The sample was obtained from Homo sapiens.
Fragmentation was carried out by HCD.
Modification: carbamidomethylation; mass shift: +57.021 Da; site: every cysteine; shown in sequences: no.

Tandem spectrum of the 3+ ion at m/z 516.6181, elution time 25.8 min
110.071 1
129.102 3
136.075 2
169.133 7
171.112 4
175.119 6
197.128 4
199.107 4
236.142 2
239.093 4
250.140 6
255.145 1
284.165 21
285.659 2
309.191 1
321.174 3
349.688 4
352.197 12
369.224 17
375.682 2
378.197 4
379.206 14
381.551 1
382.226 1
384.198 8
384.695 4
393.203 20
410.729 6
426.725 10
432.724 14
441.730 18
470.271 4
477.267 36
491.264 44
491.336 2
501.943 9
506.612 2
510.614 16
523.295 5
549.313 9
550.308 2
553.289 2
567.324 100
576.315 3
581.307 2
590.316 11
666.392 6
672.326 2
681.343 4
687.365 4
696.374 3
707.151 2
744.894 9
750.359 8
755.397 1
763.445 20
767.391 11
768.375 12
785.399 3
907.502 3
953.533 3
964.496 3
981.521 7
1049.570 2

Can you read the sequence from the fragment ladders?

The precursor ion at m/z 516.6181 carries charge 3+, so its neutral mass is 1546.832 Da.

The y-ion series, read from the C-terminus, with a start of 19.018 (water plus a proton):
y1 175.119: +156.101 = R
y3 369.224: +194.105 = a mass that would fit P + P
y4 470.271: +101.047 = T
y5 567.324: +97.053 = P
y6 666.392: +99.068 = V
y7 763.445: +97.053 = P
y9 907.502: +144.057 = a gap (could be G + S, in either order)
y11 1049.570: +142.068 = a mass that would fit A + A
The last y ion falls 498.27 short of MH+, which corresponds to unidentified residues

For the b series, read from the N-terminus and start from a proton (1.007):
b? 785.399: +784.392 = unidentified residues
b? 981.521: +196.122 = a gap (could be P + V, in either order)

Combined: [498.27][142.068][144.057]PVPT[194.105]R. These steps give only the mass of each gap.

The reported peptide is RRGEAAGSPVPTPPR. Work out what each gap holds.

RRGE accounts for the 498.27 gap (calc. 498.266).
AA accounts for the 142.068 gap (calc. 142.074).
GS accounts for the 144.057 gap (calc. 144.053).
PP accounts for the 194.105 gap (calc. 194.106).
Whole peptide: calculated 1546.833 Da, measured 1546.832.

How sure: 99%
Fragment matches:
* 169.13 = internal PV-CO
* 171.11 = internal PT-CO
* 175.12 = y1
* 197.13 = internal PV
* 199.11 = internal PT
* 250.14 = b4++
* 255.15 = y2-NH3
* 284.17 = y5++
* 285.66 = b5++
* 321.17 = b6++
* 349.69 = b7++
* 352.20 = y3-NH3
* 369.22 = y3
* 382.23 = y7++
* 384.20 = b8-H2O++
* 384.70 = b8-NH3++
* 393.20 = b8++
* 432.72 = b9-H2O++
* 441.73 = b9++
* 470.27 = y4
* 491.26 = b10++
* 510.61 = p-H2O+++
* 549.31 = y5-H2O
* 567.32 = y5
* 581.31 = b12-H2O++
* 590.32 = b12++
* 666.39 = y6
* 681.34 = b7-NH3
* 687.37 = b14++
* 696.37 = y14++
* 763.45 = y7
* 767.39 = b8-H2O
* 768.38 = b8-NH3
* 785.40 = b8
* 907.50 = y9
* 964.50 = b10-NH3
* 981.52 = b10
* 1049.57 = y11